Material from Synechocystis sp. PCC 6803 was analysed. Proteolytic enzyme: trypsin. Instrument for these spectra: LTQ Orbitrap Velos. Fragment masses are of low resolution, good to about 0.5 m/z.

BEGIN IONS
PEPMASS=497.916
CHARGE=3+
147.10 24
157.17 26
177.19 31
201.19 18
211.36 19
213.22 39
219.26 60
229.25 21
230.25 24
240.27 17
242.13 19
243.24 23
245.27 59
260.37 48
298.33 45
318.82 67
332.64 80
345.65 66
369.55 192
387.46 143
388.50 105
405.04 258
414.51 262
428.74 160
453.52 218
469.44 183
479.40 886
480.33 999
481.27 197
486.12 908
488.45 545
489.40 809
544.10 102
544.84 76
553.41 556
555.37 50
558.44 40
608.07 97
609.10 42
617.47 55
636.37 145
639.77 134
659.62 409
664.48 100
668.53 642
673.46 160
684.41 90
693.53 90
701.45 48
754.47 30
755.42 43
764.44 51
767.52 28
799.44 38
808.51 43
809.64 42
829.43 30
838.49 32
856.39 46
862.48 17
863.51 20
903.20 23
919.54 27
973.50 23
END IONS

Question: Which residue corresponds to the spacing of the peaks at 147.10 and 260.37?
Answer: Observed 113.27, residue mass 113.08, matched to leucine or isoleucine (L/I).

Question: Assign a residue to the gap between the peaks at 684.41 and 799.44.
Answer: That is a gap of 115.03, so it matches aspartate (D) (residue mass 115.03).

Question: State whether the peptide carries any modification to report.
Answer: Modifications to report: none.

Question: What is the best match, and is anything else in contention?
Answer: GVTEPAEDGFTQIK (firm, 99%)

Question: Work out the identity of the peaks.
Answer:
- 147.10: y1
- 260.37: y2
- 489.40: y4
- 245.27: y4²⁺
- 636.37: y5
- 318.82: y5²⁺
- 693.53: y6
- 808.51: y7
- 405.04: y7²⁺
- 469.44: y8²⁺
- 553.41: y10²⁺
- 668.53: y12²⁺
- 157.17: b2
- 387.46: b4
- 555.37: b6
- 684.41: b7
- 799.44: b8
- 856.39: b9
- 428.74: b9²⁺
- 673.46: b13²⁺
- 659.62: y12-H2O²⁺
- 838.49: b9-H2O
- 544.10: b11-H2O²⁺
- 608.07: b12-H2O²⁺
- 664.48: b13-H2O²⁺
- 230.25: a3